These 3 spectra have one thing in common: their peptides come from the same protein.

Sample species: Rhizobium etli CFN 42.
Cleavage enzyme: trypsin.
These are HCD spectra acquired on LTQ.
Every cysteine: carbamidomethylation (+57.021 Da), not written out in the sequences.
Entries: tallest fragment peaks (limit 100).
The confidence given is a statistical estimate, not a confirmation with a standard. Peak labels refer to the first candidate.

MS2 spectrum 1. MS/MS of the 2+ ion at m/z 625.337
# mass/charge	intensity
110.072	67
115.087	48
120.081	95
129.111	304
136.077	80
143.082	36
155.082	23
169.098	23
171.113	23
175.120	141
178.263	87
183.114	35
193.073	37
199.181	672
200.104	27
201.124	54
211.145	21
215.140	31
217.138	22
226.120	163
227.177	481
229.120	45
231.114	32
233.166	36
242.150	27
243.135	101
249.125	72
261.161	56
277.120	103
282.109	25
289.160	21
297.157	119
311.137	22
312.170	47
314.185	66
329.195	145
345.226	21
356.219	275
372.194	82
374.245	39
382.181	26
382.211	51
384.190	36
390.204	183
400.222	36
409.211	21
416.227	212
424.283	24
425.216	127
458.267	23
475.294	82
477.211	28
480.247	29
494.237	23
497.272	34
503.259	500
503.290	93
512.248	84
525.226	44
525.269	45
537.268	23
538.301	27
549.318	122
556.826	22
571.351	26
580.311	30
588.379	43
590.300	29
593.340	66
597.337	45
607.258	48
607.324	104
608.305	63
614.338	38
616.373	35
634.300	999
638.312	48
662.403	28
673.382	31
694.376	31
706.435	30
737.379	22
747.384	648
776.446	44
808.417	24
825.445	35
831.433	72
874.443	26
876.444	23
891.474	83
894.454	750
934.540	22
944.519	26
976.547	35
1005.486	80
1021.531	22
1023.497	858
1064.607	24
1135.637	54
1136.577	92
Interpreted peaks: y1 +R at 175.12, y3 +PG at 329.20, y4 +S at 416.23, y5 +S at 503.26, y6 +M at 634.30, y7 +L at 747.38, y8 +F at 894.45, y9 +E at 1023.50, y9++ at 512.25, y10 +L at 1136.58, b2 +LL at 227.18, b3 +E at 356.22, b4 +F at 503.29, b5 +L at 616.37, y3-NH3 at 312.17, y8-H2O at 876.44, y9-H2O at 1005.49, a2 at 199.18, a4 at 475.29, a5 at 588.38, internal-PG at 155.08, internal-LE-CO at 215.14, internal-FL-CO at 233.17, internal-LE at 243.14, internal-EF-CO at 249.13, internal-FL at 261.16, internal-EF at 277.12, internal-LEF-H2O at 372.19, internal-LEF at 390.20, immonium F at 120.08
Match: LLEFLMSSPGR (very high)

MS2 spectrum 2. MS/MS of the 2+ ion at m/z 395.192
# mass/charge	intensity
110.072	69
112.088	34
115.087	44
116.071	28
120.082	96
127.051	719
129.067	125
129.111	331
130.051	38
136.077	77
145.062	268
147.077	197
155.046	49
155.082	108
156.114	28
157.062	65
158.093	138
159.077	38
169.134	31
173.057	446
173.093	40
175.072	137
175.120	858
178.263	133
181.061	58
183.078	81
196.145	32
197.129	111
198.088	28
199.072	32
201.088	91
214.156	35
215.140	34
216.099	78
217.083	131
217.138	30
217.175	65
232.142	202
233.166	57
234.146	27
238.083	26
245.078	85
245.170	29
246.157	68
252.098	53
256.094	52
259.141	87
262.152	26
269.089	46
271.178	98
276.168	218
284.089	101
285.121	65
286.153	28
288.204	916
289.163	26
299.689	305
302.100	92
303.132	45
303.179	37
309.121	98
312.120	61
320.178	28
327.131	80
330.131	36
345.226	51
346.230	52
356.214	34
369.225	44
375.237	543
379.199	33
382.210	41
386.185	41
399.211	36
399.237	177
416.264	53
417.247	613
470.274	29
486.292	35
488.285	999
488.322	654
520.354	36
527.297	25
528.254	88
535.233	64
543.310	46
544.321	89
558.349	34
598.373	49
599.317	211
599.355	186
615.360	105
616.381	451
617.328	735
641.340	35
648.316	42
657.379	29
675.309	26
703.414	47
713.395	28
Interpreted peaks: y1 +R at 175.12, y2 +I at 288.20, y3 +E at 417.25, y4 +A at 488.29, y5 +E at 617.33, b2 +GD at 173.06, b3 +E at 302.10, y1-NH3 at 158.09, y2-NH3 at 271.18, y3-H2O at 399.24, y4-H2O at 470.27, y5-H2O at 599.32, b2-H2O at 155.05, b3-H2O at 284.09, a2 at 145.06, parent-H2O++ at 386.19, internal-EA-CO at 173.09, internal-EA-H2O at 183.08, internal-EA at 201.09, internal-DE-CO at 217.08, internal-DE at 245.08, internal-EAE-H2O at 312.12, internal-EAE at 330.13, immonium R-NH3 at 112.09
Match: GDEAEIR (very high)

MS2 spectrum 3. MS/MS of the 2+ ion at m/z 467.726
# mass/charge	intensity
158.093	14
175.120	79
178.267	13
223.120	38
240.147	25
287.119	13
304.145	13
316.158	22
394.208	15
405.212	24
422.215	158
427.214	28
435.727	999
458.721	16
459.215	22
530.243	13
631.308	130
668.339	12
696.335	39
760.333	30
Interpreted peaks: y1 +R at 175.12, y3 +TE at 405.21, y5 +PE at 631.31, y5++ at 316.16, y6++ +R at 394.21, b2 +M(ox)R at 304.15, b4 +PE at 530.24, b6 +TE at 760.33, y1-NH3 at 158.09, b2-CH4SO at 240.15, b2-NH3 at 287.12, b6-CH4SO at 696.34, parent-CH4SO++ at 435.73, parent-H2O++ at 458.72, parent-NH3++ at 459.22
Match: M(ox)RPETER (very high)

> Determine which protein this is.
Phosphate regulon transcriptional regulatory protein PhoB (phoB, Q2KCV3).

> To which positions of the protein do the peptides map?
GDEAEIR (35-41), MRPETER (70-76), LLEFLMSSPGR (162-172).

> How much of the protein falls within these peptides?
25 of 227 amino acid residues (11%).